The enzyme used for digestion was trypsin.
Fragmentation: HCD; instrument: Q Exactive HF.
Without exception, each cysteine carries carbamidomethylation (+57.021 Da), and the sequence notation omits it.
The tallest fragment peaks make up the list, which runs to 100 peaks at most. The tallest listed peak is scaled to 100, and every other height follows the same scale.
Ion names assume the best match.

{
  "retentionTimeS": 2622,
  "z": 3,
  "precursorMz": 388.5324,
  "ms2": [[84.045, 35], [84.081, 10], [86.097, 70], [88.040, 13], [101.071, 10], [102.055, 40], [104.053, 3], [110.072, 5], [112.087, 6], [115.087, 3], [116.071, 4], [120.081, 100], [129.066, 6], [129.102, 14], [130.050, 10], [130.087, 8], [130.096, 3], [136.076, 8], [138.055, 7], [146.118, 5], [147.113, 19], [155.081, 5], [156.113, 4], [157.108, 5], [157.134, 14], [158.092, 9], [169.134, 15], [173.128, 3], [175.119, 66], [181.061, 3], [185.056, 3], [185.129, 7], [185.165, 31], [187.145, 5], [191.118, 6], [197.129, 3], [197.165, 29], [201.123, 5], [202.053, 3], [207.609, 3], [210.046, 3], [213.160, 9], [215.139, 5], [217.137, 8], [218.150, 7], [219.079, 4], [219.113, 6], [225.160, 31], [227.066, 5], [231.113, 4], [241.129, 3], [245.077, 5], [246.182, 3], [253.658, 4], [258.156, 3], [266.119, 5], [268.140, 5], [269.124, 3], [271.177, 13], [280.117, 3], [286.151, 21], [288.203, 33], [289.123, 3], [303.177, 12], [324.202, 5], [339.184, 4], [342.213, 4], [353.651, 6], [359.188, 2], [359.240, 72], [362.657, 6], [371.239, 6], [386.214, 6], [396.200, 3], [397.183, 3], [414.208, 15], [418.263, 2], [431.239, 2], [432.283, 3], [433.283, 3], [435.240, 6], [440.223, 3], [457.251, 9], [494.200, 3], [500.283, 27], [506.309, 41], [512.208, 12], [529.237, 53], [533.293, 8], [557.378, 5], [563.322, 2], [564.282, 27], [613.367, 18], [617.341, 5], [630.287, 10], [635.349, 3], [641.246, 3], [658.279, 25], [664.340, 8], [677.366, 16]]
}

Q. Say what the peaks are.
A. 175.119 is y(1) +R, 288.203 is y(2) +I, 359.240 is y(3) +A, 506.309 is y(4) +F, 253.658 is y(4)^2, 635.349 is y(5) +E, 286.151 is b(2) +RE, 414.208 is b(3) +Q, 207.609 is b(3)^2, 529.237 is b(4) +D, 658.279 is b(5) +E, 157.108 is y(1)-H2O, 158.092 is y(1)-NH3, 271.177 is y(2)-NH3, 342.213 is y(3)-NH3, 617.341 is y(5)-H2O, 268.140 is b(2)-H2O, 269.124 is b(2)-NH3, 396.200 is b(3)-H2O, 397.183 is b(3)-NH3, 512.208 is b(4)-NH3, 641.246 is b(5)-NH3, 258.156 is a(2), 386.214 is a(3), 630.287 is a(5), 157.134 is internal-AI-CO, 185.129 is internal-AI, 191.118 is internal-FA-CO, 219.113 is internal-FA, 227.066 is internal-DE-H2O, 245.077 is internal-DE, 84.045 is imm(E-H2O), 86.097 is imm(L/I), 88.040 is imm(D), 101.071 is imm(Q), 102.055 is imm(E), 112.087 is imm(R-NH3), 120.081 is imm(F)

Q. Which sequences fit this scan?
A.
1. REQDEFAIR - 0.99

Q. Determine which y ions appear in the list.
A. y1, y2, y3, y4 and y5.